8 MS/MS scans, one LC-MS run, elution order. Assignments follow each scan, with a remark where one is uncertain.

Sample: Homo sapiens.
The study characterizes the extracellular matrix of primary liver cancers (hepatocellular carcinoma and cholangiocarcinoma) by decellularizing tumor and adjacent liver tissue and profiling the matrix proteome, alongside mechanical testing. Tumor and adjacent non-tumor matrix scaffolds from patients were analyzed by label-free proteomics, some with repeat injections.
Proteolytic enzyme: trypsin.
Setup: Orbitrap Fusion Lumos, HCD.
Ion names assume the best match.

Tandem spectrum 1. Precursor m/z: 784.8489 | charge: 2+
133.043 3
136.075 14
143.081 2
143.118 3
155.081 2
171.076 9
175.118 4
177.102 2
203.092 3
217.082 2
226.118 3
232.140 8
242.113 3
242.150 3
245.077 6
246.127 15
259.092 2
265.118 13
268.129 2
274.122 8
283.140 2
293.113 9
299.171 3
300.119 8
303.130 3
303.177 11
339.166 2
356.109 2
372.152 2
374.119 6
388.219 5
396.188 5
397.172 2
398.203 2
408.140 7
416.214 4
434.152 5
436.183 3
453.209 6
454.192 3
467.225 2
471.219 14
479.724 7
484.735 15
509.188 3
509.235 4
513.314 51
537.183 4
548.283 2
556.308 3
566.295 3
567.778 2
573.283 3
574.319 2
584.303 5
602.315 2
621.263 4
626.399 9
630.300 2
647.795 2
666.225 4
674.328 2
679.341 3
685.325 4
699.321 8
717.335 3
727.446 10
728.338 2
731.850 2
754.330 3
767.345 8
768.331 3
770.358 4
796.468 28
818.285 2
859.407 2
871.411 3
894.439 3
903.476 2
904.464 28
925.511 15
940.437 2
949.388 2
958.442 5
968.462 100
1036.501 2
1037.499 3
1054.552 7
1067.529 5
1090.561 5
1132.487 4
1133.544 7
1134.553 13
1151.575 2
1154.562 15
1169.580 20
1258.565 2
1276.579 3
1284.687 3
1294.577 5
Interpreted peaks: no ion series assigned
Top hit: none found

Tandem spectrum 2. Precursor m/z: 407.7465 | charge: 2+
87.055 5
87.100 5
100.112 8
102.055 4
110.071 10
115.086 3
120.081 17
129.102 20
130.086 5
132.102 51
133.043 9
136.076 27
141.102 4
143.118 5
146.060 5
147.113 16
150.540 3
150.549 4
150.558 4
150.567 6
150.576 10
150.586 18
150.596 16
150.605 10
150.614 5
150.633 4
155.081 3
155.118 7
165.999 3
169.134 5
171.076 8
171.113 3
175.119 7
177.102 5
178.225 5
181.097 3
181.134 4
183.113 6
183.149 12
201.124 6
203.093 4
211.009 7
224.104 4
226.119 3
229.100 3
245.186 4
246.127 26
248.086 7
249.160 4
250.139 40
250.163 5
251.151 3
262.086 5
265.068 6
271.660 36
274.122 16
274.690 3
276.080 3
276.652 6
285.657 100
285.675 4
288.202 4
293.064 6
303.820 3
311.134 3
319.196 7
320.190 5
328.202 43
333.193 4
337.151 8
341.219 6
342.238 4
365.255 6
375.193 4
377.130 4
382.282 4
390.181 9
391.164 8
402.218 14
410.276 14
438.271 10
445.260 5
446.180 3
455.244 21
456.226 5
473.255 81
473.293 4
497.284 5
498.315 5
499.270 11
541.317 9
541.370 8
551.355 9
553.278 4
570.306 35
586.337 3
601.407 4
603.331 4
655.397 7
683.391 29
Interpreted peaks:
y1 +L: 132.102
y2 +I: 245.186
y3 +P: 342.238
y5 +KA: 541.370
b2 +C(cam)L: 274.122
b3 +K: 402.218
b4 +A: 473.255
b5 +P: 570.306
b5^2: 285.657
b6 +I: 683.391
b4-18: 455.244
b4-17: 456.226
b5-17: 553.278
b5-18^2: 276.652
b6-18^2: 333.193
a1: 133.043
a2: 246.127
a4: 445.260
a6: 655.397
internal-LKAP: 410.276
Top hit: C(cam)LKAPIL
Confidence: highly likely
Mods: carbamidomethylation on C1
Residues the ladder does not order: C1-L2

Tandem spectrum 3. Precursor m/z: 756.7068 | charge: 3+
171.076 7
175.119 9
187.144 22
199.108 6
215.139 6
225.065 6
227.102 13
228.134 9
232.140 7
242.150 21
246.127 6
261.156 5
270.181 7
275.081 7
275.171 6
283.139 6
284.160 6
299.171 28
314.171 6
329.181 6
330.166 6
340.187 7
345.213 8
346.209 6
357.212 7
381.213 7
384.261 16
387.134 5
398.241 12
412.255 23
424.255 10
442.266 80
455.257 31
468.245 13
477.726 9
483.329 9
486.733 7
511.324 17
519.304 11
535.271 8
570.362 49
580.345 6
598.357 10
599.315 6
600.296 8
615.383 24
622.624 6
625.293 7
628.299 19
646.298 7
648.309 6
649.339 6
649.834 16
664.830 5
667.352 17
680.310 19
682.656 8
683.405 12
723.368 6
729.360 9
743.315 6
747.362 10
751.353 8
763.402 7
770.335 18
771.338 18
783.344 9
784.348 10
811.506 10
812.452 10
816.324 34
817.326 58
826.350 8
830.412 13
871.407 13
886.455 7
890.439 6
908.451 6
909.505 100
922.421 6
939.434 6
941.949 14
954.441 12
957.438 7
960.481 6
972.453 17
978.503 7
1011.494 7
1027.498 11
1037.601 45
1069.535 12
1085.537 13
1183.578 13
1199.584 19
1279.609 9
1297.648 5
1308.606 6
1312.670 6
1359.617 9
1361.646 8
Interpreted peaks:
y3 +PTK: 345.213
y4 +P: 442.266
y6 +LQ: 683.405
y7 +E: 812.452
y8 +P: 909.505
y8^2: 455.257
y9 +C(cam): 1069.535
y9^2: 535.271
y10 +N: 1183.578
y14^2: 830.412
b7: 871.407
b8 +T: 972.453
b8^2: 486.733
b9 +L: 1085.537
b10 +N: 1199.584
b10^2: 600.296
b11 +C(cam): 1359.617
b11^2: 680.310
y4-18: 424.255
b8-18: 954.441
b8-18^2: 477.726
b13-18^2: 784.348
internal-TLN: 329.181
internal-PEL: 340.187
internal-C(cam)PE: 387.134
internal-PELQ: 468.245
Top hit: KFTTMM(diox)VTLNC(cam)PELQPPTK
Confidence: more likely than not
Also possible: KFTTM(diox)MVTLNC(cam)PELQPPTK - less likely

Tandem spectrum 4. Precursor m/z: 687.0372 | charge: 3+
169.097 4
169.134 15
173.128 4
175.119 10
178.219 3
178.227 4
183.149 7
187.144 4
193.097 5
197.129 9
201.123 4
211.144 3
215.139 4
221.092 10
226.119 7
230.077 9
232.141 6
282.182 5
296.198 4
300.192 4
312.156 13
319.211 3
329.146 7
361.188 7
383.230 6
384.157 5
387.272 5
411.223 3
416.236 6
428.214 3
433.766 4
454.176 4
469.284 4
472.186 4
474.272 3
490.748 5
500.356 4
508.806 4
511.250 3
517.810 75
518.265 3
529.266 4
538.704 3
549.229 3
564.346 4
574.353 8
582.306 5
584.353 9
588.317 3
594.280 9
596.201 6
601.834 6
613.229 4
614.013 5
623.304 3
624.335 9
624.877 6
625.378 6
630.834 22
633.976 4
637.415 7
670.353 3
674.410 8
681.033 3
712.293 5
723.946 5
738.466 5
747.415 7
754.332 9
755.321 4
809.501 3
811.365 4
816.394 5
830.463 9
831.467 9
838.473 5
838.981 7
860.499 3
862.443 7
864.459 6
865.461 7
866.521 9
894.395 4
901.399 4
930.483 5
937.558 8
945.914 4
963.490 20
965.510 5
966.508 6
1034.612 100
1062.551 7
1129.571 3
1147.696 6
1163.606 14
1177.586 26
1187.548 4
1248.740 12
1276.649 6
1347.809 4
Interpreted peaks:
y1 +R: 175.119
y3 +LV: 387.272
y4 +I: 500.356
y5 +H: 637.415
y5^2: 319.211
y6 +T: 738.466
y7 +A: 809.501
y8 +G: 866.521
y8^2: 433.766
y9 +A: 937.558
y9^2: 469.284
y10 +P: 1034.612
y10^2: 517.810
y11 +I: 1147.696
y11^2: 574.353
y12 +T: 1248.740
y12^2: 624.877
y13 +V: 1347.809
y13^2: 674.410
y14^2 +V: 723.946
y16^2 +NN(deam): 838.473
b2 +YG: 221.092
b3 +Y: 384.157
b5 +NN(deam): 613.229
b6 +V: 712.293
b7 +V: 811.365
y10-18^2: 508.806
b5-17: 596.201
b8-18: 894.395
a2: 193.097
precursor-18^3: 681.033
internal-PA: 169.097
internal-VT-28: 173.128
internal-IP-28: 183.149
internal-TI-28: 187.144
internal-TI-18: 197.129
internal-VT: 201.123
internal-IP: 211.144
internal-TI: 215.139
internal-PAG: 226.119
internal-NN(deam): 230.077
internal-IPA: 282.182
internal-VVT: 300.192
internal-NN(deam)V: 329.146
internal-TIPA: 383.230
internal-NN(deam)VV: 428.214
y12^2 13C: 625.378
y16^2 13C: 838.981
Top hit: YGYNN(deam)VVTIPAGATHILVR
Confidence: more likely than not
Also possible: YGYN(deam)NVVTIPAGATHILVR - less likely

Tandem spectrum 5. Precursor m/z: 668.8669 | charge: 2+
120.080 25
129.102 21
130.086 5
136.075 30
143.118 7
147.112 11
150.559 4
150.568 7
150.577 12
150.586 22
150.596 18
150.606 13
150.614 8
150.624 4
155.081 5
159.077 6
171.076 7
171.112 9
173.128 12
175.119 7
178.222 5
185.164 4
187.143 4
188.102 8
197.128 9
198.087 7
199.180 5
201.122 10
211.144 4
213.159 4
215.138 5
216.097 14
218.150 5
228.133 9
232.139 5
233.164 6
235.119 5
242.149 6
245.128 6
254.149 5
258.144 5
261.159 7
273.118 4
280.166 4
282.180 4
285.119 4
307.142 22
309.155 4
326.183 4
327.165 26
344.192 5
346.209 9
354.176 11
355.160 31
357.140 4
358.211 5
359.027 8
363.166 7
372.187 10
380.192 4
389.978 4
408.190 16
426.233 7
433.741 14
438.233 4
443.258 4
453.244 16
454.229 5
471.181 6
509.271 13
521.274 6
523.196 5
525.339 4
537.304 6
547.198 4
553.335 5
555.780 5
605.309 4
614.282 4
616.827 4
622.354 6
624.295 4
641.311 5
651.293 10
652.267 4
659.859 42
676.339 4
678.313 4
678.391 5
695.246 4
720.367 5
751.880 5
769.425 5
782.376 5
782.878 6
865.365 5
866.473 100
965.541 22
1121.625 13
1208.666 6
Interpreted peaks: no ion series assigned
Top hit: no peptide assigned

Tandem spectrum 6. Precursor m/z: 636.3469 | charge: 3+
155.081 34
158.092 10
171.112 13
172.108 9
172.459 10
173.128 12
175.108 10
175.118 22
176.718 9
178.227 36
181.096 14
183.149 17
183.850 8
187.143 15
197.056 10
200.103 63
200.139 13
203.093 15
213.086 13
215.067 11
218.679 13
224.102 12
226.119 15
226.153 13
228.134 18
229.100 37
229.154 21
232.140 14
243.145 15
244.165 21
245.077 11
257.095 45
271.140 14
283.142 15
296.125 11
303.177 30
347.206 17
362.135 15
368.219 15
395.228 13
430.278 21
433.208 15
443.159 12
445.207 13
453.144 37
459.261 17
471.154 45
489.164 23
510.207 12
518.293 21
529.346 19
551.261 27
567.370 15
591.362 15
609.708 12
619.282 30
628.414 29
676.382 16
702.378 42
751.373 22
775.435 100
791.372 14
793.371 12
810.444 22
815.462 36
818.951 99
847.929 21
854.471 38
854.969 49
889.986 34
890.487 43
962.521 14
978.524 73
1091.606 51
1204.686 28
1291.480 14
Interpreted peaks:
y2 +PK: 244.165
y6: 702.378
y7 +L: 815.462
y8 +Y: 978.524
y9 +L: 1091.606
y10 +L: 1204.686
y11^2 +F: 676.382
y13^2 +PT: 775.435
y14^2 +S: 818.951
y15^2 +A: 854.471
y16^2 +A: 889.986
b3 +GAA: 200.103
b4 +A: 271.140
y2-18: 226.153
y14-17^2: 810.444
a3: 172.108
a4: 243.145
internal-SPTF: 433.208
internal-PTFL: 459.261
y15^2 13C: 854.969
y16^2 13C: 890.487
Top hit: GAAASPTFLLYLSQN(deam)KPK
Confidence: about even
Also possible: GAAASPTFLLYLSQ(deam)NKPK - about even

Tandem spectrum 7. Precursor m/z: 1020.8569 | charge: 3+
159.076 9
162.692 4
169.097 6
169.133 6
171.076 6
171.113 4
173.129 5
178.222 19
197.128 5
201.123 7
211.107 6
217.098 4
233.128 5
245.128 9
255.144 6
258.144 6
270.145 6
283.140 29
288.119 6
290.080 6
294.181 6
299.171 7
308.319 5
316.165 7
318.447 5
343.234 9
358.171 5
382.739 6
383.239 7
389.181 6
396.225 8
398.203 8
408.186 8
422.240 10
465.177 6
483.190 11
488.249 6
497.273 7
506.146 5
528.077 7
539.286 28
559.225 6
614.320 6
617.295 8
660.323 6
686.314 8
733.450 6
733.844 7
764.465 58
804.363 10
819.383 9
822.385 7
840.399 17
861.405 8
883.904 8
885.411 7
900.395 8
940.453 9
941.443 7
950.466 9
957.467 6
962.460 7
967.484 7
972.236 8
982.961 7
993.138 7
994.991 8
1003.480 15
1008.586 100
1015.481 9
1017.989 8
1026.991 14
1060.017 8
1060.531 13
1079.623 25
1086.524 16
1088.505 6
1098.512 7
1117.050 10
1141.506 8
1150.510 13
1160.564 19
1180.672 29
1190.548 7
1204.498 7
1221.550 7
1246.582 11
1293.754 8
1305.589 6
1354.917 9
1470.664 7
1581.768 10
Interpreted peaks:
y3 +PVK: 343.234
y8: 764.465
y8^2: 382.739
y10 +PF: 1008.586
y11 +A: 1079.623
y12 +T: 1180.672
y13 +L: 1293.754
b10: 1003.480
b11 +M(ox): 1150.510
b16^2: 819.383
b17^2 +E: 883.904
b18^2 +L: 940.453
b2-17: 169.097
b11-64: 1086.524
internal-TAP: 270.145
internal-GGPA: 283.140
internal-PPV: 294.181
internal-PAF: 316.165
internal-GKN(deam)G: 358.171
internal-GPAY: 389.181
internal-PPVGA: 422.240
internal-PAFTA: 488.249
internal-PAFTAE: 617.295
y8^2 13C: 383.239
Top hit: KGKN(deam)GGPAYEM(ox)PAFTAELTAPFPPVGAPVK isolated at M+1
Confidence: highly likely
Mods: deamidation on N4 and oxidation on M11
Residues the ladder does not order: K1-E10, P12-A16, P21-F22, P23-A27, P28-K30

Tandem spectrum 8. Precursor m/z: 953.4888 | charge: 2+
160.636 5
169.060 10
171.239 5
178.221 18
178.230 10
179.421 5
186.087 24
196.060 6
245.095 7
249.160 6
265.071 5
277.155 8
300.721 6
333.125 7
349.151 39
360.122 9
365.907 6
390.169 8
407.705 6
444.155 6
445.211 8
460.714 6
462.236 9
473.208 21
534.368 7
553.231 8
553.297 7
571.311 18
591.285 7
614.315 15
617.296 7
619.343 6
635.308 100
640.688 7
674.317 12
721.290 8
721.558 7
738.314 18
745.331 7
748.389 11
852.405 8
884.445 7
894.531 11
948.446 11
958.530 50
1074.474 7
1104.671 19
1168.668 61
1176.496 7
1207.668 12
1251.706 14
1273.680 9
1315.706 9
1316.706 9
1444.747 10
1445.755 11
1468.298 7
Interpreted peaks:
y5: 635.308
y6 +L: 748.389
y8 +PL: 958.530
y10 +PL: 1168.668
y11 +M(ox): 1315.706
y12 +E: 1444.747
b2 +GQ: 186.087
b3 +Y: 349.151
b4 +L: 462.236
b5 +E: 591.285
b6 +M(ox): 738.314
b8 +PL: 948.446
y5-18: 617.296
y11-64: 1251.706
b2-17: 169.060
b4-17: 445.211
b6-64: 674.317
b6-17: 721.290
b11-64: 1207.668
internal-M(ox)P: 245.095
internal-YL-28: 249.160
internal-YL: 277.155
internal-LEM(ox): 390.169
internal-PLPLL: 534.368
internal-YLEM(ox): 553.231
y11 13C: 1316.706
y12 13C: 1445.755
Top hit: GQYLEM(ox)PLPLLPM(diox)DLK
Confidence: highly likely
Mods: oxidation on M6 and dioxidation on M13
Residues the ladder does not order: G1-Q2, P7-L8, P9-L10, P12-K16